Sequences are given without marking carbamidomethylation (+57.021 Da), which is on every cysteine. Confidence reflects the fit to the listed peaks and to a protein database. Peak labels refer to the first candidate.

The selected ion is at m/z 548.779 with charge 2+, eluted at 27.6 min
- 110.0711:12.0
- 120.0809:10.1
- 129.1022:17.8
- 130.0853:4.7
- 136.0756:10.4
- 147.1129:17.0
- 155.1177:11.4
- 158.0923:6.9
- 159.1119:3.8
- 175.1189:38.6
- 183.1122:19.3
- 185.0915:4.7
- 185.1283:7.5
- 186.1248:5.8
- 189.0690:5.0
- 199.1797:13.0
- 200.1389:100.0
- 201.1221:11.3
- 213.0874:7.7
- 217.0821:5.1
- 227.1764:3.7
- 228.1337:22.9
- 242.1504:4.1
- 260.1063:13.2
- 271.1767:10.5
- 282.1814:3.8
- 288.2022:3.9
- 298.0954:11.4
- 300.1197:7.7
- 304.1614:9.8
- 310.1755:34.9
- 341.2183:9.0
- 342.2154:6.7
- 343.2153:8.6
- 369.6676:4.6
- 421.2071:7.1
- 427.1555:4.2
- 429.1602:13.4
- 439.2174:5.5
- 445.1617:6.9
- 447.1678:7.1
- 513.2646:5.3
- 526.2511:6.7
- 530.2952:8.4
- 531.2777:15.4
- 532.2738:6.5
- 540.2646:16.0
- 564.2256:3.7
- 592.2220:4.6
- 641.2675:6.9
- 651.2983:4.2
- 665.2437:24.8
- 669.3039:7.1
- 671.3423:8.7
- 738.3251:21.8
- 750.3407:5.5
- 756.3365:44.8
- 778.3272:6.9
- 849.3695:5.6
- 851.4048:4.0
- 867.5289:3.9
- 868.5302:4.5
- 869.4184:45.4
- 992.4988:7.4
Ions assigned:
147.1129 → y_1+
310.1755 → y_2+
439.2174 → y_3+
540.2646 → y_4+
669.3039 → y_5+
756.3365 → y_6+
869.4184 → y_7+
228.1337 → b_2+
341.2183 → b_3+
129.1022 → y_1-H2O+
130.0853 → y_1-NH3+
421.2071 → y_3-H2O+
651.2983 → y_5-H2O+
738.3251 → y_6-H2O+
369.6676 → y_6-H2O++
851.4048 → y_7-H2O+
200.1389 → a_2+
183.1122 → internal LS-H2O
199.1797 → internal LL-CO
201.1221 → internal LS
217.0821 → internal SE
227.1764 → internal LL
447.1678 → internal SETE
136.0756 → imm. Y
Sequence: NLLSETEYK
Confidence in the match: confident
Monoisotopic mass: 1095.5448 Da; Bond coverage: 7 of 8; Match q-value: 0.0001; From protein: Collagen alpha-1(XIV) chain (COL14A1, E1BA17); Taxon: Bos taurus; Neutral mass: 1095.543 Da
Probable second peptide in the scan: HCFYGLQPDSEYK [z=3] - b_2+ 298.0954, b_3+ 445.1617, y_4+ 526.2511, b_5+ 665.2437, b_6+ 778.3272

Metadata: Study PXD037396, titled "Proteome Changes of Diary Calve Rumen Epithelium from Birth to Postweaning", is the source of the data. The specimen is from Bos taurus. Experimental condition: strain: Holstein; material: rumen epithelium. Digest: trypsin. The measurements used Q Exactive HF as the mass spectrometer and HCD for fragmentation.